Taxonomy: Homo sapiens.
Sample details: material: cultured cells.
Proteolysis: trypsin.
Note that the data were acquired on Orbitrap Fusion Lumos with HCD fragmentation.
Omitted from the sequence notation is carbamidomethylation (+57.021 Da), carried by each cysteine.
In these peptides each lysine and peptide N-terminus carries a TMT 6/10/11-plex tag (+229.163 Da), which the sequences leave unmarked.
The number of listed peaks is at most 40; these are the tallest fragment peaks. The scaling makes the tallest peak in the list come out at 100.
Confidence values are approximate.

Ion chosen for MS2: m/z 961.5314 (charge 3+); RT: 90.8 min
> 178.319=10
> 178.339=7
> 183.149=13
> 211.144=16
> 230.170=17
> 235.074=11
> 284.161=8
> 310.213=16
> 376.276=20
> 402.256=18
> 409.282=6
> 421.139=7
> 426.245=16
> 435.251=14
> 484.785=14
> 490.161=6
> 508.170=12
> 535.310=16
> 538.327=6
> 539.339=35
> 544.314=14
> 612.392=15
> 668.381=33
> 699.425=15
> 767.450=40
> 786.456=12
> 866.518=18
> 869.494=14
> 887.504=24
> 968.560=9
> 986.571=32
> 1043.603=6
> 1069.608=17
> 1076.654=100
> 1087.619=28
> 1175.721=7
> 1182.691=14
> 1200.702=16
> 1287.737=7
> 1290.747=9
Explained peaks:
| m/z | ion |
|---|---|
| 183.149 | PL-CO internal |
| 211.144 | PL internal |
| 230.170 | cleaved tag |
| 235.074 | SM[+15.9949] internal |
| 310.213 | VPL internal |
| 376.276 | y1 |
| 402.256 | b2 |
| 409.282 | VPLV internal |
| 421.139 | M[+15.9949]SAD internal |
| 538.327 | PLVVE internal |
| 539.339 | y2 |
| 612.392 | b4 |
| 668.381 | y3 |
| 699.425 | b5 |
| 767.450 | y4 |
| 786.456 | b6 |
| 866.518 | y5 |
| 869.494 | b7-H2O |
| 887.504 | b7 |
| 968.560 | b8-H2O |
| 986.571 | b8 |
| 1069.608 | b9-H2O |
| 1076.654 | y7 |
| 1087.619 | b9 |
| 1175.721 | y8 |
| 1182.691 | b10-H2O |
| 1200.702 | b10 |
| 1287.737 | b11 |
| 1290.747 | y9 |
Possible identities:
#1 ATPLSSTVTLSM[+15.9949]SADVPLVVEYK, probability 0.99
Modified residues: oxidation on M12 | Formula: C123[13C]8H218N26[15N]2O41S | Mass error: -1.4 ppm | Bonds covered: 17 of 22 | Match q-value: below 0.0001 | Organism: Homo sapiens